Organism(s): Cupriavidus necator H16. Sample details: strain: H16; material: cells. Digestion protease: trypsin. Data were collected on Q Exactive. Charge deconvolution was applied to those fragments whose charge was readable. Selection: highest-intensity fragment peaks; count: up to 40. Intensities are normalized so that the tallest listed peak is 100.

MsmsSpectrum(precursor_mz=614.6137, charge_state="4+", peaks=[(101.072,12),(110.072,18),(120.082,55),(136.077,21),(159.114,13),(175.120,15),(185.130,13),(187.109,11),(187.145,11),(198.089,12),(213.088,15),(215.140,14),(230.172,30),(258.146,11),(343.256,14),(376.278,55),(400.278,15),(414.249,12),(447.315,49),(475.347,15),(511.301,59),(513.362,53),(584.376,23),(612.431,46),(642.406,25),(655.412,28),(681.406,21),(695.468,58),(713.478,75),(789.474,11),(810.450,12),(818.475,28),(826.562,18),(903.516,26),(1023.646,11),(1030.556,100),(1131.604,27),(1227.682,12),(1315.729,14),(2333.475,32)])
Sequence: [TMT6plex]-LGLVTLQSVALTPDYAHAK[TMT6plex] (0.99)
Chemical formula: C107[13C]8H189N25[15N]2O31
Calculated monoisotopic mass: 2454.4252 Da
Precursor error: +0.2 ppm
Matched intensity: 72%
Cleavages seen: 14 of 18
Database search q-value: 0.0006
Precursor neutral mass: 2454.426 Da
Stretches of unproven order: Q7-V9, A10-L11, P13-D14
What each peak is:
- 101.07: Imm-Q
- 110.07: Imm-H
- 136.08: Imm-Y
- 159.11: internal-SV-CO
- 185.13: internal-AL
- 187.11: internal-SV
- 187.15: internal-TL-CO
- 213.09: internal-PD
- 215.14: internal-TL
- 230.17: cleaved tag
- 258.15: internal-SVA
- 343.26: b1
- 376.28: y1
- 400.28: b2
- 447.32: y2
- 513.36: b3
- 584.38: y3
- 612.43: b4
- 655.41: y4
- 695.47: b5-H2O
- 713.48: b5
- 818.48: y5
- 826.56: b6
- 1023.65: b8-H2O
- 1030.56: y7
- 1131.60: y8
- 1315.73: y10